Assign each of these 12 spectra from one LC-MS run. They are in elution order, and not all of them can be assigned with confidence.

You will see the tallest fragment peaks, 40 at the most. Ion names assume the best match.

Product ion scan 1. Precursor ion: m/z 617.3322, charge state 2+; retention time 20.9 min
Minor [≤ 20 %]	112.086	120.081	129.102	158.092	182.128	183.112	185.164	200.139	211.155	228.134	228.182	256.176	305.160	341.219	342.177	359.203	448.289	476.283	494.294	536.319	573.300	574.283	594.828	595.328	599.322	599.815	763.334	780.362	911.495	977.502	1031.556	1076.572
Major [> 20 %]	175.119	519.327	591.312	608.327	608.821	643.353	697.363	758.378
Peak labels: 112.09 = immonium R-NH3; 158.09 = y1-NH3+; 175.12 = y1+; 476.28 = y4+; 573.30 = y5-H2O+; 574.28 = y5-NH3+; 591.31 = y5+; 608.33 = p-H2O++; 608.82 = p-NH3++; 643.35 = b5+; 758.38 = b6+
Suggested sequence: QRKETDLTSR, 0.75
Neutral mass: 1232.650 Da

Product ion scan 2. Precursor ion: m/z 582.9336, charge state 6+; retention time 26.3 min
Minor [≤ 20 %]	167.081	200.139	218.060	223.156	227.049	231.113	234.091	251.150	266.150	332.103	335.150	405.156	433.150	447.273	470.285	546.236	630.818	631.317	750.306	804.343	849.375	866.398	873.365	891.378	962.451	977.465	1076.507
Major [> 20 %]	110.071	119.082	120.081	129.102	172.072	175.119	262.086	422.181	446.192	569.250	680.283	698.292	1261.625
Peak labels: 110.07 = immonium H; 120.08 = immonium F; 172.07 = internal GN; 175.12 = y1+; 218.06 = internal C[Carbamidomethyl]G; 234.09 = a2+; 262.09 = b2+; 332.10 = internal C[Carbamidomethyl]GN; 335.15 = y2+; 405.16 = y3-NH3+; 422.18 = y3+; 433.15 = b4+; 546.24 = b5+; 569.25 = y4+; 680.28 = y5-H2O+; 698.29 = y5+
Suggested sequence: TC[Carbamidomethyl]GNIPDLDHGDVKPSVPPYHHGDSVEFSC[Carbamidomethyl]R, 0.90
Share of listed intensity explained: 59%; Neutral mass: 3491.558 Da

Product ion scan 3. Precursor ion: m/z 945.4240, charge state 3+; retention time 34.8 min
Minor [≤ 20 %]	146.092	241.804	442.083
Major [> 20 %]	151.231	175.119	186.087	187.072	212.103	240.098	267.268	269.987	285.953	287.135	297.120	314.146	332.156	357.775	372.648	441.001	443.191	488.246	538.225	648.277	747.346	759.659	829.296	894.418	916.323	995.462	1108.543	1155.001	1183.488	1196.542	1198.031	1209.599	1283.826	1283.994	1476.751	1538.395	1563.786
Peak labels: 175.12 = y1+; 186.09 = internal GQ; 187.07 = b2+; 240.10 = b3-H2O+; 287.14 = y2-NH3+; 297.12 = b4-H2O+; 314.15 = internal GAGQ; 443.19 = b5+; 488.25 = y4+; 648.28 = y5+; 747.35 = y6+; 894.42 = y7+; 995.46 = y8+; 1108.54 = y9+; 1196.54 = y21++; 1209.60 = y10+; 1476.75 = y13+; 1563.79 = y14+
Suggested sequence: EGAGQPDFC[Carbamidomethyl]DGHSPAVTITFVC[Carbamidomethyl]PSER, 0.90
Share of listed intensity explained: 60%; Neutral mass: 2833.250 Da

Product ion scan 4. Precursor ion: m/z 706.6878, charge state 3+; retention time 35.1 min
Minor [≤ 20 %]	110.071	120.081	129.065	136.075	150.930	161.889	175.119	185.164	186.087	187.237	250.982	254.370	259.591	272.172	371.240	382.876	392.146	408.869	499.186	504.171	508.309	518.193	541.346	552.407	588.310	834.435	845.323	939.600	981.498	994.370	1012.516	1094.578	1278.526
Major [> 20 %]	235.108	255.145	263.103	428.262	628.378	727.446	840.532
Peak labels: 120.08 = immonium F; 175.12 = y1+; 186.09 = internal GQ; 235.11 = a2+; 255.15 = y2-NH3+; 263.10 = b2+; 272.17 = y2+; 371.24 = y3+; 392.15 = b3+; 428.26 = y4+; 541.35 = y5+; 628.38 = y6+; 727.45 = y7+; 840.53 = y8+; 939.60 = y9+; 994.37 = b9+; 1278.53 = b12+
Suggested sequence: DFEQNTDGSGQVIVSIGVPR, 0.99
Share of listed intensity explained: 73%; Neutral mass: 2117.042 Da

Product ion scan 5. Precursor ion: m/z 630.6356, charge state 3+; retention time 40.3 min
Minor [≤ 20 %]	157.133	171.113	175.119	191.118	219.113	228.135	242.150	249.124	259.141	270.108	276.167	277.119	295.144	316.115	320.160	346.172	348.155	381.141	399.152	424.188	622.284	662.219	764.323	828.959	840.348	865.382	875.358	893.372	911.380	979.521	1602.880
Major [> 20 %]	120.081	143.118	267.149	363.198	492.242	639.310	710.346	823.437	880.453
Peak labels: 120.08 = immonium F; 143.12 = internal AV-CO; 171.11 = internal AV; 175.12 = y1+; 191.12 = internal AF-CO; 219.11 = internal AF; 228.14 = internal AVG; 242.15 = internal GLA; 249.12 = internal FE-CO; 259.14 = y2-NH3+; 267.15 = a2+; 276.17 = y2+; 277.12 = internal FE; 295.14 = b2+; 316.12 = internal EEG; 320.16 = y5++; 346.17 = y3-NH3+; 348.16 = internal AFE; 363.20 = y3+; 424.19 = b3+; 492.24 = y4+; 622.28 = y5-NH3+; 639.31 = y5+; 710.35 = y6+; 823.44 = y7+; 840.35 = b7+; 880.45 = y8+; 893.37 = b8-H2O+; 911.38 = b8+; 979.52 = y9+
Suggested sequence: FFEEGTEAVGLAFESTR, 0.99
Share of listed intensity explained: 92%; Neutral mass: 1888.885 Da

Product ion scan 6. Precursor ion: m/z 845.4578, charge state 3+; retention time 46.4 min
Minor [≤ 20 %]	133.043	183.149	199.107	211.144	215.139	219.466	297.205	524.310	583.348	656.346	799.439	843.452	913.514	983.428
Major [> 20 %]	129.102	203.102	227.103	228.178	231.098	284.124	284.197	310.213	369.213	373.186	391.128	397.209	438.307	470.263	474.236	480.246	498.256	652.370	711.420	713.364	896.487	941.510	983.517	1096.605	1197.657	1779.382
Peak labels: 129.10 = y1-H2O+; 133.04 = immonium C(cam); 203.10 = a2+; 231.10 = b2+; 284.12 = internal PEG; 310.21 = internal PIV; 373.19 = internal PFQ; 391.13 = b3+; 397.21 = internal PEGL; 438.31 = internal KPIV; 474.24 = internal PFQT; 498.26 = internal PEGLT; 524.31 = y4+; 652.37 = y5+; 799.44 = y6+; 896.49 = y7+; 913.51 = a8+; 941.51 = b8+; 983.52 = y8+; 1096.61 = y9+; 1197.66 = y10+
Suggested sequence: TEC[Carbamidomethyl]LKPIVPEGLTLSPFQTLYK, 0.90
Share of listed intensity explained: 63%; Neutral mass: 2533.352 Da

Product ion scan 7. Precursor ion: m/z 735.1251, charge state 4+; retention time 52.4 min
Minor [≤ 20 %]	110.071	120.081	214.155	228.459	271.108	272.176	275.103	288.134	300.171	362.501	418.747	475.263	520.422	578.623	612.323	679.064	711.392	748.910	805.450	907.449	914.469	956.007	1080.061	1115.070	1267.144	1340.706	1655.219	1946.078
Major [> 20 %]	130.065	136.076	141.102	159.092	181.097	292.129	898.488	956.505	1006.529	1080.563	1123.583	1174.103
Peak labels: 110.07 = immonium H; 120.08 = immonium F; 136.08 = immonium Y; 159.09 = immonium W; 272.18 = internal IW-CO; 275.10 = b2-NH3+; 288.13 = internal WT; 292.13 = b2+; 300.17 = internal IW; 475.26 = y4+; 612.32 = y5+; 711.39 = y6+; 748.91 = y13++; 805.45 = y14++; 898.49 = y15++; 956.01 = y16++; 956.51 = y16++ iso1; 1006.53 = y17++; 1080.06 = y18++; 1080.56 = y18++ iso1; 1115.07 = y19-NH3++; 1123.58 = y19++; 1174.10 = y20++; 1267.14 = y21++; 1340.71 = y12+
Suggested sequence: YQIWTSFTDWLRPGFQTVVHSVNR, 0.99
Share of listed intensity explained: 77%; Neutral mass: 2936.471 Da

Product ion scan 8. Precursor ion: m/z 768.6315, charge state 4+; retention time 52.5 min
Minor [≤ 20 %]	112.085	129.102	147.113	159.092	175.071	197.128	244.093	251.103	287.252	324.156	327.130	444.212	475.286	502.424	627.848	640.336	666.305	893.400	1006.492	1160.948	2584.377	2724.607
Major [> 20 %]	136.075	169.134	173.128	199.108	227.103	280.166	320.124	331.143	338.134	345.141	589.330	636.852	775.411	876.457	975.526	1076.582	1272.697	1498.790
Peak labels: 129.10 = y1-H2O+; 136.08 = immonium Y; 147.11 = y1+; 159.09 = immonium W; 169.13 = internal PV-CO; 175.07 = b2+; 197.13 = internal PV; 199.11 = internal PE-CO; 227.10 = internal PE; 244.09 = b3-H2O+; 251.10 = internal SY; 320.12 = internal SSY-H2O; 324.16 = internal PEP; 331.14 = internal LGC[Carbamidomethyl]; 338.13 = internal SSY; 345.14 = b4-H2O+; 444.21 = b5-H2O+; 475.29 = y5+; 589.33 = y6+; 627.85 = y12-H2O++; 636.85 = y12++; 775.41 = y7+; 876.46 = y8+; 893.40 = b9+; 975.53 = y9+; 1006.49 = b10+; 1076.58 = y10+; 1272.70 = y12+; 1498.79 = y14+
Suggested sequence: SSSTVTLGC[Carbamidomethyl]LVSSYMPEPVTVTWNSGALK, 0.90
Share of listed intensity explained: 83%; Neutral mass: 3070.497 Da

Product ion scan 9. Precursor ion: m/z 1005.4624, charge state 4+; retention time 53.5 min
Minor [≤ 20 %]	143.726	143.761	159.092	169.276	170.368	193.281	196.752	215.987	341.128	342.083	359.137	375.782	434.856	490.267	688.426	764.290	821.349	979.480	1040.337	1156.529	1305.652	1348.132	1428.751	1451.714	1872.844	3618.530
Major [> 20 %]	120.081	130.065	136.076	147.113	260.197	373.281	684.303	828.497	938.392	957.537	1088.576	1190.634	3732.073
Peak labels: 120.08 = immonium F; 136.08 = immonium Y; 147.11 = y1+; 159.09 = immonium W; 260.20 = y2+; 341.13 = internal PC[Carbamidomethyl]T-H2O; 359.14 = internal PC[Carbamidomethyl]T; 373.28 = y3+; 684.30 = internal PPSC[Carbamidomethyl]LE; 764.29 = b6-H2O+; 828.50 = y7+; 938.39 = b8+; 957.54 = y8+; 1088.58 = y9+; 1451.71 = y12+
Suggested sequence: ESYC[Carbamidomethyl]LEGVWTTPPSC[Carbamidomethyl]LEPC[Carbamidomethyl]TLSFDTMENNNLLLK, 0.60
Neutral mass: 4017.820 Da

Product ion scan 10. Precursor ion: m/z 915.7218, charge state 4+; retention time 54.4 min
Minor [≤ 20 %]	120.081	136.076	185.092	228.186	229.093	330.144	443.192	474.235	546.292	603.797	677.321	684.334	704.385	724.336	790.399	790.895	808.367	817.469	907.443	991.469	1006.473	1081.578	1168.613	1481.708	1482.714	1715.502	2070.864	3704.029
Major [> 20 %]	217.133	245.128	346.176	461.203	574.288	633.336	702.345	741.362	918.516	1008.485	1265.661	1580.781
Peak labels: 120.08 = immonium F; 136.08 = immonium Y; 185.09 = internal PS; 217.13 = internal PF-CO; 229.09 = b2+; 245.13 = internal PF; 330.14 = internal QNS; 346.18 = internal PTF; 461.20 = internal PFTD; 474.24 = internal PTFQ; 574.29 = internal PFTDL; 603.80 = b11++; 633.34 = y11++; 702.35 = internal PFTDLQ; 704.39 = y6+; 741.36 = b13++; 790.90 = b14++; 808.37 = b7+; 817.47 = y7+; 907.44 = b8+; 918.52 = y8+; 991.47 = b9-NH3+; 1008.49 = b9+; 1081.58 = y9+; 1168.61 = y10+; 1265.66 = y11+; 1481.71 = b13+; 1482.71 = b13+ iso1; 1580.78 = b14+
Suggested sequence: NNQNSIHVTPTFQVPFTDLQIPSYTLDLSEIK, 0.90
Share of listed intensity explained: 85%; Neutral mass: 3658.858 Da

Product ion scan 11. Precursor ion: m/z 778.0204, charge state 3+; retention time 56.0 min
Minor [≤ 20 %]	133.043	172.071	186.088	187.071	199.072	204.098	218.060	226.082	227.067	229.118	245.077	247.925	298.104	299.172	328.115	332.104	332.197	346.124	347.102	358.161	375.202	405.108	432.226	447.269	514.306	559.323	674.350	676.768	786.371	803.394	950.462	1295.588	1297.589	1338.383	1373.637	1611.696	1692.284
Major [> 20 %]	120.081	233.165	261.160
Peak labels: 120.08 = immonium F; 133.04 = immonium C(cam); 172.07 = internal NG; 186.09 = y2-H2O+; 187.07 = y2-NH3+; 204.10 = y2+; 218.06 = internal GC[Carbamidomethyl]; 227.07 = internal DE-H2O; 229.12 = internal LD; 233.17 = a2+; 245.08 = internal DE; 261.16 = b2+; 299.17 = internal LAN; 328.12 = internal TED-H2O; 332.10 = internal NGC[Carbamidomethyl]; 332.20 = b3+; 346.12 = internal TED; 347.10 = internal GC[Carbamidomethyl]E; 358.16 = internal LDE; 375.20 = internal FLN; 432.23 = internal FLNG; 559.32 = b5+; 674.35 = b6+; 786.37 = b7-NH3+; 803.39 = b7+; 950.46 = b8+; 1295.59 = b11+
Suggested sequence: FLANLDEFTEDIFLNGC[Carbamidomethyl]ENA, 0.90
Share of listed intensity explained: 81%; Neutral mass: 2331.039 Da

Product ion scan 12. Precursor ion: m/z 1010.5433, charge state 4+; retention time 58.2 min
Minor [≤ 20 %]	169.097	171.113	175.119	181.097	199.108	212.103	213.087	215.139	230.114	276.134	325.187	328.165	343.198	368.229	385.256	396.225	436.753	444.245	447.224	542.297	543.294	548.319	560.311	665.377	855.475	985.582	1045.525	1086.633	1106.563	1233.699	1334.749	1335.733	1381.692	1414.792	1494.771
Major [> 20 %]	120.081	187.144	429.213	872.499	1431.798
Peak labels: 120.08 = immonium F; 169.10 = internal PA; 171.11 = internal LG; 175.12 = y1+; 181.10 = internal TP-H2O; 187.14 = a2+; 199.11 = internal TP; 212.10 = internal PN; 215.14 = b2+; 230.11 = internal QT; 276.13 = internal FQ; 325.19 = b3-H2O+; 343.20 = b3+; 368.23 = y3-NH3+; 385.26 = y3+; 396.23 = internal PALN; 436.75 = y7++; 444.25 = b4+; 447.22 = internal PTFT; 543.29 = internal PALNF; 548.32 = y4+; 560.31 = internal PTFTI; 665.38 = internal PLGFHL; 855.48 = y7-NH3+; 872.50 = y7+; 985.58 = y8+; 1086.63 = y9+; 1233.70 = y10+; 1334.75 = y11+; 1431.80 = y12+
Suggested sequence: TIQTPALNFQPLGFHLPSQEFQIPTFTIPNLYPLR, 0.90
Share of listed intensity explained: 83%; Neutral mass: 4038.144 Da

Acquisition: The digesting enzyme was trypsin. MS used: Q Exactive.